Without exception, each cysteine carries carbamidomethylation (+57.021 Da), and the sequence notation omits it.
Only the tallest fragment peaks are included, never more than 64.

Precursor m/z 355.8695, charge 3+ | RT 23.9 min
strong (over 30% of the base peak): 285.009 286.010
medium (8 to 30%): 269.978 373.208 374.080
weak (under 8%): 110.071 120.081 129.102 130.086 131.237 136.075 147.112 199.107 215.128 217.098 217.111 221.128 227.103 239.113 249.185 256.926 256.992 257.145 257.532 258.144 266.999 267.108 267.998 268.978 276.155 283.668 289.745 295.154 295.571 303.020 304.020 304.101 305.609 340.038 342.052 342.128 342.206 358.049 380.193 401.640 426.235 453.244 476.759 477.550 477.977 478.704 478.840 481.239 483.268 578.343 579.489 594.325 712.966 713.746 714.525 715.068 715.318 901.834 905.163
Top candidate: LTHEIVPEK
Probability: 0.90
Modifications: none
Explained intensity: 10%
Protein match: FK506-binding protein (A0A0F7SIZ7)
Organism: Phaffia rhodozyma
Labelled peaks:
110.071 → H immonium
129.102 → y1-H2O
130.086 → y1-NH3
147.112 → y1
258.144 → y2-H2O
276.155 → y2
373.208 → y3
426.235 → y7++
453.244 → a4
476.759 → y8++
481.239 → b4
594.325 → b5

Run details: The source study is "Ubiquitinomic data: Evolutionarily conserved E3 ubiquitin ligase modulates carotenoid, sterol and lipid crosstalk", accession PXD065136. The sample comes from Phaffia rhodozyma. Conditions of this sample: strain: CBS 6938; genotype: wild type; material: cells; time: 12 h culture; extract: K-ε-GG ubiquitin remnant peptide enrichment. The proteins had been digested by trypsin. Peptides were fragmented with HCD and the spectra were recorded on Q Exactive HF-X.